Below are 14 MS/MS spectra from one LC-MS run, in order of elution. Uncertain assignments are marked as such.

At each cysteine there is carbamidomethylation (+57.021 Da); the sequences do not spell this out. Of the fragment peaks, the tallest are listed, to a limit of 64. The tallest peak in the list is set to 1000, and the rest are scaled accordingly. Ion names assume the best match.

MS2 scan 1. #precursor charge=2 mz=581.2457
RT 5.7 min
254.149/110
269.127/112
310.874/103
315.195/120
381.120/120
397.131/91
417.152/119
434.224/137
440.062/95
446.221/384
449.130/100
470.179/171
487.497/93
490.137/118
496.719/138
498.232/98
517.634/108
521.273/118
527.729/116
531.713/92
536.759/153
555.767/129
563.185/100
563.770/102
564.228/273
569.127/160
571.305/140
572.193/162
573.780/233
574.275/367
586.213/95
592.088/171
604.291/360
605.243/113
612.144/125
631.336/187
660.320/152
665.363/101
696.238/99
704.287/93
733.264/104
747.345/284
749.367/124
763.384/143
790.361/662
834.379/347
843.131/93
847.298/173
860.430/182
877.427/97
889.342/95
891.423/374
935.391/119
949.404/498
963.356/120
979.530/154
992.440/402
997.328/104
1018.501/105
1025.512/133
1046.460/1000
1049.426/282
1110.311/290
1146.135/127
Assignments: y6 at 660.320, y7 +S at 747.345, y8 +S at 834.379, y9 +D at 949.404, y10 +P at 1046.460, b8 at 847.298, b4-H2O at 397.131
Top hit: DPDSSTEDPAK (fairly confident, 95%)
Monoisotopic mass: 1160.4833 Da; Cleavages seen: 6 of 10; Protein's organism: Periconia digitata; Measured neutral mass: 1160.477 Da; Residues whose order the peaks leave open: T6-D8, P9-K11

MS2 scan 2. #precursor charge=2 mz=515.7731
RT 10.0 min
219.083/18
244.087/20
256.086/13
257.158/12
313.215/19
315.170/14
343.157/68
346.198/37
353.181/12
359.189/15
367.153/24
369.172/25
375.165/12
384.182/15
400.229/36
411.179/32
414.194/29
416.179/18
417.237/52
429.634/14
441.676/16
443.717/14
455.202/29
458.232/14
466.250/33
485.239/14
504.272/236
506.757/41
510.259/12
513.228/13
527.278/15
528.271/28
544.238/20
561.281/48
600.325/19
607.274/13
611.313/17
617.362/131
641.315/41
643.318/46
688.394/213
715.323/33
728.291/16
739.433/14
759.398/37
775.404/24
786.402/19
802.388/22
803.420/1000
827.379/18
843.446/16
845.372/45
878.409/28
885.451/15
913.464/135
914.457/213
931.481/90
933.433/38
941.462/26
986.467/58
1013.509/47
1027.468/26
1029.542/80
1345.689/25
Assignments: y4 at 417.237, y5 +S at 504.272, y6 +I at 617.362, y7 +A at 688.394, y8 +D at 803.420, y9 +Q at 931.481, y9++ at 466.250, b3 +VQD at 343.157, b4 +A at 414.194, b5 +I at 527.278, y2-H2O at 257.158, y6-NH3 at 600.325, y8-NH3 at 786.402, y9-H2O at 913.464, y9-NH3 at 914.457, b5-NH3 at 510.259, a3 at 315.170
Top hit: VQDAISAAQK (fairly confident, 95%)
Monoisotopic mass: 1029.5455 Da; Cleavages seen: 6 of 9; Protein's organism: Periconia digitata; Measured neutral mass: 1029.532 Da; Residues whose order the peaks leave open: A7-K10

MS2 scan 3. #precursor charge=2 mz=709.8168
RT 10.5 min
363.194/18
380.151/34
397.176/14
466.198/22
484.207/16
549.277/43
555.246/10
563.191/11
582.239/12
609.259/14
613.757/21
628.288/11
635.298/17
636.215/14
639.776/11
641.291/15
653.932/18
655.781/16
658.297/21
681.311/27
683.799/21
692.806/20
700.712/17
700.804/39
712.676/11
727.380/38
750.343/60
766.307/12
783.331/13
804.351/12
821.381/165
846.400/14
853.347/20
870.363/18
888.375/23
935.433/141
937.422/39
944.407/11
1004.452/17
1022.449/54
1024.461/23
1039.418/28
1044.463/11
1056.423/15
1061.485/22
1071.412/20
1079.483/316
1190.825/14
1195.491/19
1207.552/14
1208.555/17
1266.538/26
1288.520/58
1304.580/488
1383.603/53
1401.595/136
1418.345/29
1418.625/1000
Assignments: no ion series assigned
Top hit: unassigned
Measured neutral mass: 1417.619 Da

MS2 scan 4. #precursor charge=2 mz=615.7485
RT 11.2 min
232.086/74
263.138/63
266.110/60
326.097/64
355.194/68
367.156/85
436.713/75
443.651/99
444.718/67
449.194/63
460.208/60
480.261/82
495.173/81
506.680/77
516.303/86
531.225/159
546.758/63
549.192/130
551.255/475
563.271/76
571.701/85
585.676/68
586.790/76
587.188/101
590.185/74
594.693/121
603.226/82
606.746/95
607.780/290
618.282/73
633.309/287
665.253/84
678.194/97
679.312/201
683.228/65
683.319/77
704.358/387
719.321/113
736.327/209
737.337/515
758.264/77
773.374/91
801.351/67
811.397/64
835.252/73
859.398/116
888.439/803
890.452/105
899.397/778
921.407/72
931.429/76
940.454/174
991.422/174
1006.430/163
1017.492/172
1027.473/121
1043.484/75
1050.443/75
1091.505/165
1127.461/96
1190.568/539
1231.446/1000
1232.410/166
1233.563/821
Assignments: y5 at 551.255, y6 +Q at 679.312, y7 +G at 736.327, y8 +Y at 899.397, b4 at 495.173, parent-H2O++ at 606.746
Top hit: DSEYGQTMSGR (leaning, 80%)
Measured neutral mass: 1229.482 Da

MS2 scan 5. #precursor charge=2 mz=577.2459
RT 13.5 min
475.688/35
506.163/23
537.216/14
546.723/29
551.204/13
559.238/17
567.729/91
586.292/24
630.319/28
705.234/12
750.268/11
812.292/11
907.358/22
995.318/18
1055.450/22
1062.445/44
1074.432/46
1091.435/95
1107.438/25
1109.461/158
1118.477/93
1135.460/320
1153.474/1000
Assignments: no ion series assigned
Top hit: no reliable match
Measured neutral mass: 1152.477 Da

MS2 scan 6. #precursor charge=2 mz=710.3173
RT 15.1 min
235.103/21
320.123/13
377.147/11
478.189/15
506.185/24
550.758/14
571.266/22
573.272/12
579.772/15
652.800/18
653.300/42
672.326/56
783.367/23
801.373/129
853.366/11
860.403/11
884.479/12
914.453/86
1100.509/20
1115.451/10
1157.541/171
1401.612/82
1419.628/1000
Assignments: no ion series assigned
Top hit: none found
Measured neutral mass: 1418.620 Da

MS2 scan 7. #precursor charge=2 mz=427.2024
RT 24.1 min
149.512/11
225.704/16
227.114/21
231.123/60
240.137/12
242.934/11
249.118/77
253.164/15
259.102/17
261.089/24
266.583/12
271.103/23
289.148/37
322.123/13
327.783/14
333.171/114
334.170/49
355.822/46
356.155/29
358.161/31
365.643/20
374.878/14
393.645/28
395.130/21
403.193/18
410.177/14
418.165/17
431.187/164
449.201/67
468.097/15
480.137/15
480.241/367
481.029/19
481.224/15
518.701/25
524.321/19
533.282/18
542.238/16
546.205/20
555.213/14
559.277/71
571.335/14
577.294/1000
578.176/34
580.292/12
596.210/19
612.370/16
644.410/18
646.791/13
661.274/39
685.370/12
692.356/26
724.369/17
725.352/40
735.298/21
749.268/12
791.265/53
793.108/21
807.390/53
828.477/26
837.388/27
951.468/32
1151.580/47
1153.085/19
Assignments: y3 +GEK at 333.171, y4 +F at 480.241, y5 +P at 577.294, y5++ at 289.148, y6 +F at 724.369, y5-H2O at 559.277, b2-H2O at 259.102, b3-H2O at 356.155, a2 at 249.118, int(PFGE) at 431.187
Top hit: EFPFGEK (tentative, 60%)
Measured neutral mass: 852.390 Da

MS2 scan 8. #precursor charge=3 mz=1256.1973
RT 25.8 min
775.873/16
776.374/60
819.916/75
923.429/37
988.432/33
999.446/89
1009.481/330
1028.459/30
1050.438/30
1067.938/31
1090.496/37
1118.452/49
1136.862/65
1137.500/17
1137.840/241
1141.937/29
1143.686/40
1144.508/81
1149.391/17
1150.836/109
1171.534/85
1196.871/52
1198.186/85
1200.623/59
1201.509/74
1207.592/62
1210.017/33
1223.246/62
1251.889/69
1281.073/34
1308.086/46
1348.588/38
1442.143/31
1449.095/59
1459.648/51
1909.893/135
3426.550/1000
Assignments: no ion series assigned
Top hit: not identified
Measured neutral mass: 3765.570 Da

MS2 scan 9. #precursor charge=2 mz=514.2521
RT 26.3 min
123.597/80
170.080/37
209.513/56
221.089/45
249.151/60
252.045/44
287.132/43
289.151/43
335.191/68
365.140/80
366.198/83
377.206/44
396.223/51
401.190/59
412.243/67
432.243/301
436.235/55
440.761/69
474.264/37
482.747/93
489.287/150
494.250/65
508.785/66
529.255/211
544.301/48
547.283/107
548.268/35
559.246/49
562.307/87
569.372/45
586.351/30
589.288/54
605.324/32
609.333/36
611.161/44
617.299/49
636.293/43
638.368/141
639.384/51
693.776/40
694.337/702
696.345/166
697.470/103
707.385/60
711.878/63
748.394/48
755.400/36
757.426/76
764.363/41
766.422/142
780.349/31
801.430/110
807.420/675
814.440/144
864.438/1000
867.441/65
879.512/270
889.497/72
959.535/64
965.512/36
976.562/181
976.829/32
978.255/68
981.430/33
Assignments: no ion series assigned
Top hit: unassigned
Measured neutral mass: 1026.490 Da

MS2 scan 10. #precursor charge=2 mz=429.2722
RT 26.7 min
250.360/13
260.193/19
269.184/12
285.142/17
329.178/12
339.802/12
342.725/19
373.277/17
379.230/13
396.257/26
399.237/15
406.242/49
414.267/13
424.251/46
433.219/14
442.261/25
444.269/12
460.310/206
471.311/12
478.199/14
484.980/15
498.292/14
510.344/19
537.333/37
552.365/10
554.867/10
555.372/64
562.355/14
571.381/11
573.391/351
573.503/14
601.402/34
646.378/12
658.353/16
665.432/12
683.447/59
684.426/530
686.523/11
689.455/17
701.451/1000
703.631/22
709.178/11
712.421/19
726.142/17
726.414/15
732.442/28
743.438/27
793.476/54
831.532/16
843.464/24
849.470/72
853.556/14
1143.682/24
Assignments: y2 +LK at 260.193, y3 +I at 373.277, y4 +S at 460.310, y5 +L at 573.391, y6 +Q at 701.451, y5-H2O at 555.372, y6-H2O at 683.447, y6-NH3 at 684.426, int(QLS) at 329.178, int(QLSI) at 442.261
Top hit: GVQLSILK (fairly confident, 95%)
Monoisotopic mass: 856.5382 Da; Cleavages seen: 5 of 7; Protein's organism: Periconia digitata; Measured neutral mass: 856.530 Da; Residues whose order the peaks leave open: G1-V2, L7-K8

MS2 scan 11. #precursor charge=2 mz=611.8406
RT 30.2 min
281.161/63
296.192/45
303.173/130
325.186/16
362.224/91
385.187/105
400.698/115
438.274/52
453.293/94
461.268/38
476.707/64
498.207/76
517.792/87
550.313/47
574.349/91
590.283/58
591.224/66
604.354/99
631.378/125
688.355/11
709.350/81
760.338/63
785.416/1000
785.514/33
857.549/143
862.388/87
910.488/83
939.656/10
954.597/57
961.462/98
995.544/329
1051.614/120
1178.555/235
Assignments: y6 at 688.355, y7 +P at 785.416, y9 +PL at 995.544, b3 +INP at 325.186, b4 +L at 438.274
Top hit: INPLPVADDLR (tentative, 55%)
Measured neutral mass: 1221.667 Da

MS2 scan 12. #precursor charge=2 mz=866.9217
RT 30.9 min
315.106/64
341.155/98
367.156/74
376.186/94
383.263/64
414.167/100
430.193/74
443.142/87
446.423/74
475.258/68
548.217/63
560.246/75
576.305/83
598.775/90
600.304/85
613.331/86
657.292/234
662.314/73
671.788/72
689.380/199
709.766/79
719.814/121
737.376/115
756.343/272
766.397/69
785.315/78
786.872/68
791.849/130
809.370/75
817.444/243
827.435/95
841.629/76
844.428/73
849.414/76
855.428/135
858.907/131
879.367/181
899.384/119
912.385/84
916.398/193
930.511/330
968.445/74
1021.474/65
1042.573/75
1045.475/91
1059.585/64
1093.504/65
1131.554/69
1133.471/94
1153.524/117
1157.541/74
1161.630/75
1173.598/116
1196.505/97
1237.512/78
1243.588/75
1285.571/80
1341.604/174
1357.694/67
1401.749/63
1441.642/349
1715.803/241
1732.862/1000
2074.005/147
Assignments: y3 +SNR at 376.186, y4 +V at 475.258, y5 +T at 576.305, y6 +L at 689.380, y7 +Q at 817.444, y10 +DQI at 1173.598, y13++ +MNL at 766.397, b5 at 560.246, b10 at 1157.541, b3-H2O at 315.106, b7-H2O at 785.315, b8-NH3 at 899.384
Top hit: NSMNLDQIQLTVSNR (fairly confident, 90%)
Monoisotopic mass: 1731.8574 Da; Cleavages seen: 7 of 14; Protein's organism: Periconia digitata; Measured neutral mass: 1731.829 Da; Residues whose order the peaks leave open: N1-S2, M3-L5, D6-I8, S13-R15

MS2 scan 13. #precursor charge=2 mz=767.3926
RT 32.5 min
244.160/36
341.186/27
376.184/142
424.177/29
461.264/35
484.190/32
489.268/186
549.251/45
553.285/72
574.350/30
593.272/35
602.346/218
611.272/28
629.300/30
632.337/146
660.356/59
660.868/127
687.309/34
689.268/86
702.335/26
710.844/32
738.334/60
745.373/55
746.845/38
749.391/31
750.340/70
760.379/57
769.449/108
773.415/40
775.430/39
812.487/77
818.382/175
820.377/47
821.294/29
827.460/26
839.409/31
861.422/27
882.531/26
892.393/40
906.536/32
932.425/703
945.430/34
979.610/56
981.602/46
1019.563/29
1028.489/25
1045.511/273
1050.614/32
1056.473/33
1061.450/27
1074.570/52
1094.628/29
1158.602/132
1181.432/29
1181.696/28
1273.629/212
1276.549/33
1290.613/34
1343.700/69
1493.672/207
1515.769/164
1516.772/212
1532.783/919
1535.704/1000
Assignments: no ion series assigned
Top hit: unknown
Measured neutral mass: 1532.771 Da

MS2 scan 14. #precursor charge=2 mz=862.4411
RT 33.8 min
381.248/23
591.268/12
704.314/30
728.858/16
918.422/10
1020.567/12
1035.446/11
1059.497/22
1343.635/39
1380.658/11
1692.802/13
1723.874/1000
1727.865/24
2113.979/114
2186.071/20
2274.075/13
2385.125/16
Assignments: no ion series assigned
Top hit: no reliable match
Measured neutral mass: 1722.868 Da

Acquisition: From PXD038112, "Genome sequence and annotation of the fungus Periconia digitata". In terms of species, the sample is from Periconia digitata. Recorded for this sample: strain: Y3 (CNCM I-4278); material: mycelium. Digest: trypsin. MS/MS acquired on timsTOF Pro.